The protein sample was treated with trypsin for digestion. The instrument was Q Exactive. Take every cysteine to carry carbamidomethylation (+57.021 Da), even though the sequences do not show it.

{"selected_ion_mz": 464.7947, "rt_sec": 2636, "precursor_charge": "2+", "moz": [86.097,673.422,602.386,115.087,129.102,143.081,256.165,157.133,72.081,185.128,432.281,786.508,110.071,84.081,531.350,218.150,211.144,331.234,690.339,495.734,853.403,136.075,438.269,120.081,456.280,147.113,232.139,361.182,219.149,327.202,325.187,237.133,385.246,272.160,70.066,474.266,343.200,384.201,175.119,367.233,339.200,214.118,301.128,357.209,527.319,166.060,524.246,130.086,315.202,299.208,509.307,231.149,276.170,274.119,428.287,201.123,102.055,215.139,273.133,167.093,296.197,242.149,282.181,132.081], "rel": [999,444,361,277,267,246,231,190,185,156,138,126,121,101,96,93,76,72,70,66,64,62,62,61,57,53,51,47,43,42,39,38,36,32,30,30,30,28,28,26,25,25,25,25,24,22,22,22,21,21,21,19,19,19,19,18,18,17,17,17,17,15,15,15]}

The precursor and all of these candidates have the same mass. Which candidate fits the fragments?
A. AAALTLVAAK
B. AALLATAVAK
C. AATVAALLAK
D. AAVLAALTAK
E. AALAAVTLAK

Result: E, AALAAVTLAK. Matched b and y ion counts: 7 for A, 6 for B, 6 for C, 6 for D and 11 for E.

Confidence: near certain
Peak annotations: 147.113 [y1]; 218.150 [y2]; 331.234 [y3]; 432.281 [y4]; 531.350 [y5]; 602.386 [y6]; 673.422 [y7]; 786.508 [y8]; 143.081 [b2]; 256.165 [b3]; 327.202 [b4]; 129.102 [y1-H2O]; 130.086 [y1-NH3]; 201.123 [y2-NH3]; 385.246 [y8-NH3 2+]; 115.087 [a2]; 299.208 [a4]; 456.280 [prec-NH3 2+]; 157.133 [AL-CO internal]; 185.128 [AL internal]; 215.139 [TL internal]; 242.149 [AAV internal]; 272.160 [AVT internal]; 343.200 [AAVT internal]; 72.081 [imm. V]; 84.081 [imm. K-NH3]; 86.097 [imm. L/I]